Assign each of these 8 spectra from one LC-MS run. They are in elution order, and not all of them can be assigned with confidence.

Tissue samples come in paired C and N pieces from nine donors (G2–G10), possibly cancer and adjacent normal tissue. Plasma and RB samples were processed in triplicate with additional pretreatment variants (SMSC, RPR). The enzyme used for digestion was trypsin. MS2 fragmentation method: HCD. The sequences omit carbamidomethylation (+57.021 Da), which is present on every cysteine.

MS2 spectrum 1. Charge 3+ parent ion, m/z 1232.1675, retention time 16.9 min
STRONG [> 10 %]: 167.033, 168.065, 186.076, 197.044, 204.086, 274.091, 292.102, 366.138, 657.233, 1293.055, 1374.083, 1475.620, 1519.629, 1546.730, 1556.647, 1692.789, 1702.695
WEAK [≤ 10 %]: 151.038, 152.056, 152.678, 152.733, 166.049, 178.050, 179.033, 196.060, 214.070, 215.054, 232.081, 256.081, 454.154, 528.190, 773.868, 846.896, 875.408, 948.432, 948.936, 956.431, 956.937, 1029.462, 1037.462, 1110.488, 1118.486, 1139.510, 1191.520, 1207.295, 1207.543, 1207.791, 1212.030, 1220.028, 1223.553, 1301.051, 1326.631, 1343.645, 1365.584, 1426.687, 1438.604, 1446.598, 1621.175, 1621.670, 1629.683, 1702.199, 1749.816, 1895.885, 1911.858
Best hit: no peptide assigned

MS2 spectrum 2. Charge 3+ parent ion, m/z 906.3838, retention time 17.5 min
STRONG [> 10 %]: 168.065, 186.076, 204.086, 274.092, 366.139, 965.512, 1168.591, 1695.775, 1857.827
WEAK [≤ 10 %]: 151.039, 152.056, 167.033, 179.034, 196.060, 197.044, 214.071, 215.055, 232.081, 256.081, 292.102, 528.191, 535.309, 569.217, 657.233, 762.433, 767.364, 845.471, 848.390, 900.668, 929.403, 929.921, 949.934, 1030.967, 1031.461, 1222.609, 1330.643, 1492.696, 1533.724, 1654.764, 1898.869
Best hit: unassigned

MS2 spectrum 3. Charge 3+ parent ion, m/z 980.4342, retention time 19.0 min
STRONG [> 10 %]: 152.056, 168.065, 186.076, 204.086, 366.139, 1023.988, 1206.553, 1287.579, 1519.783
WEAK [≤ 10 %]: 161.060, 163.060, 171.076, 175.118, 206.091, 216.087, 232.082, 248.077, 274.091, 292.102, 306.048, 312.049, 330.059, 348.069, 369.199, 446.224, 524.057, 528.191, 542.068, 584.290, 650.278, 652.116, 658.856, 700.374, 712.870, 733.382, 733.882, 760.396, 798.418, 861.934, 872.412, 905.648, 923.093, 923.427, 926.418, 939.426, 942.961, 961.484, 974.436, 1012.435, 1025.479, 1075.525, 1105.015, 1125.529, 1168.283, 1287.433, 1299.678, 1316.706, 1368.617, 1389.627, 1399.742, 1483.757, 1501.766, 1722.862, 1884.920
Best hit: KLNYTLSQGHR with an N-glycan of about 1623 Da, composition not settled (high, 90%)
Peak labels:
ox HexNAc-2H2O 168.065
y1 175.118
ox HexNAc-H2O 186.076
ox HexNAc 204.086
ox HexHexNAc 366.139
y3 369.199
ox Hex2HexNAc 528.191
y5 584.290
Y0(2+) 658.856
Y1(2+) 760.396
y7 798.418
Y2(2+) 861.934
Y3(2+) 942.961
y8 961.484
Y4(2+) 1023.988
y9 1075.525
Y5(2+) 1105.015
Y0 1316.706
Y1 1519.783
Y2 1722.862
Y3 1884.920

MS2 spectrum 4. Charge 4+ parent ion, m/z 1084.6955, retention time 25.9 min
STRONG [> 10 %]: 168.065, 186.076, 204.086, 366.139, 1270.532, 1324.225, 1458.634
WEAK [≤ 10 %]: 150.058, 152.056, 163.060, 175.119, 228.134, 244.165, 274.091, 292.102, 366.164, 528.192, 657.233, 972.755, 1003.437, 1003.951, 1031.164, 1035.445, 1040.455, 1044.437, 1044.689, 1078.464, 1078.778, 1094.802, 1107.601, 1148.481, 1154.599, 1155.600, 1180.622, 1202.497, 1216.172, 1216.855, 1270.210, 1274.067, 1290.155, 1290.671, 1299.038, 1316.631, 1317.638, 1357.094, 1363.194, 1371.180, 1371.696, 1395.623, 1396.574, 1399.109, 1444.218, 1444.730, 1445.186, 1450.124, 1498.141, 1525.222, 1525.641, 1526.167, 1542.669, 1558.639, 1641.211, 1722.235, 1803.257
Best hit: no confident match

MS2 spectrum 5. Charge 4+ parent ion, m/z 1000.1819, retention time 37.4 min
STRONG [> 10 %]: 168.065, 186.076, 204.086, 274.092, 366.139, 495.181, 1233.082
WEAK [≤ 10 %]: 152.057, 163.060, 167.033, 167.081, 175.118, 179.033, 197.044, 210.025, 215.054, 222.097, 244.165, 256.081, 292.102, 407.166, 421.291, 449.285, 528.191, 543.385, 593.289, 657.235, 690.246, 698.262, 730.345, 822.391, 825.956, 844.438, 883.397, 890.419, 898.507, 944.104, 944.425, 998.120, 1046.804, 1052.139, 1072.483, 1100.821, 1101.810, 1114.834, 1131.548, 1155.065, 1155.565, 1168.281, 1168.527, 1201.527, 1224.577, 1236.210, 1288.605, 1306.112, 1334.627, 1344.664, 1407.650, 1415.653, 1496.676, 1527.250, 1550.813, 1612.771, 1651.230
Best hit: TN(HexNAc4Hex3Fuc1NeuAc1)STFVQALVEHVKEECDR (high, 90%)
Calculated mass: 3996.7039 Da
Bond coverage: 4 of 18
Residues the ladder does not order: T1-V6, Q7-V10, H12-D18
Peak labels:
ox HexNAc-2H2O 168.065
y1 175.118
ox HexNAc-H2O 186.076
ox HexNAc 204.086
ox NeuAc-H2O 274.092
ox NeuAc 292.102
ox HexHexNAc 366.139
ox Hex2HexNAc 528.191
ox HexHexNAcNeuAc 657.235
y5-H2O 690.246
Y1(3+) 822.391
Y3(3+) 944.104
Y4(3+) 998.120
Y5(3+) 1052.139
y8 1072.483
Y0(2+) 1131.548
y9 1201.527
Y1(2+) 1233.082
Y1+Fuc(2+) 1306.112
Y2(2+) 1334.627
Y2+Fuc(2+) 1407.650
Y3(2+) 1415.653
Y4(2+) 1496.676
y13 1612.771

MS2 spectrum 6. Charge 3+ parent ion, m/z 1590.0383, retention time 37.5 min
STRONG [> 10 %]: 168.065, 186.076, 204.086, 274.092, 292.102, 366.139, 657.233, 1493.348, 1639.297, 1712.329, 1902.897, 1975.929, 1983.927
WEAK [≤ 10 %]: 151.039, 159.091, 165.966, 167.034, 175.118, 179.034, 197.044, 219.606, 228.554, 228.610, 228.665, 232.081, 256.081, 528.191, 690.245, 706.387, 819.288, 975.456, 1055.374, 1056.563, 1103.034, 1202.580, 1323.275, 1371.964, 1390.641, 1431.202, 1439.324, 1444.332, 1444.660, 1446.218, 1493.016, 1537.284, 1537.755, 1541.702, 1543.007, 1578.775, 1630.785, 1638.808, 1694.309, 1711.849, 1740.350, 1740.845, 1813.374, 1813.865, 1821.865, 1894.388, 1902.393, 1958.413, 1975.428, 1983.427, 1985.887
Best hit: no reliable match

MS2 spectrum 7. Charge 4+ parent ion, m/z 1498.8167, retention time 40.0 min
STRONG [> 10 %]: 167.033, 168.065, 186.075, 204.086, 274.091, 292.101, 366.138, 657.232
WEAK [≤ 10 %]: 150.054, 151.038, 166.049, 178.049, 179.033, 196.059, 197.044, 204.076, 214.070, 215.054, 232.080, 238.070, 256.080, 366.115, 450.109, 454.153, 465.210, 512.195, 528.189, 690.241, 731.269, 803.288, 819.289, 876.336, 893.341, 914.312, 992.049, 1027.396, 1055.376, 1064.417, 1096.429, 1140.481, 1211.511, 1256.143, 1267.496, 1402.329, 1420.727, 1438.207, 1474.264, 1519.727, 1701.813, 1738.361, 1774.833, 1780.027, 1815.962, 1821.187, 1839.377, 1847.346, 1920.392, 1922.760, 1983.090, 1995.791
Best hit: unidentified

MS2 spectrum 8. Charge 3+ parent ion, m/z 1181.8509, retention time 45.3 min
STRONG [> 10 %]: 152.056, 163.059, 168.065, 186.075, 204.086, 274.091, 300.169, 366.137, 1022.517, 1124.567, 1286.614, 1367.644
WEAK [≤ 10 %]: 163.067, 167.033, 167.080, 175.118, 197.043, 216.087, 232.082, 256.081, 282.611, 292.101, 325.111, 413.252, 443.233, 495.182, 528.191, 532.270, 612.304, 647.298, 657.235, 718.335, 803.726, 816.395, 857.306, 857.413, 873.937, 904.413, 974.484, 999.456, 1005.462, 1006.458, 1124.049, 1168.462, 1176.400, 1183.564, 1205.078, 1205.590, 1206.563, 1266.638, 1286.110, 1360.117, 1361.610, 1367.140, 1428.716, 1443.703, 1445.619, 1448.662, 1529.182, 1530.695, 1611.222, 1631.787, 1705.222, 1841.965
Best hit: LWLPVNLTWADLEDR carrying about 1703 Da of N-glycan of unsettled composition (high, 90%)
Peak labels:
ox HexNAc-2H2O 168.065
y1 175.118
ox HexNAc-H2O 186.075
ox HexNAc 204.086
b2 300.169
ox HexHexNAc 366.137
b3 413.252
ox Hex2HexNAc 528.191
y4 532.270
y5 647.298
y6 718.335
Y3(3+) 803.726
y7 904.413
y8 1005.462
y8 13C 1006.458
Y1(2+) 1022.517
Y2(2+) 1124.049
Y3(2+) 1205.078
Y3(2+) 13C 1205.590
Y4(2+) 1286.110
Y4(2+) 13C 1286.614
Y5(2+) 1367.140
Y5(2+) 13C 1367.644
y12 1428.716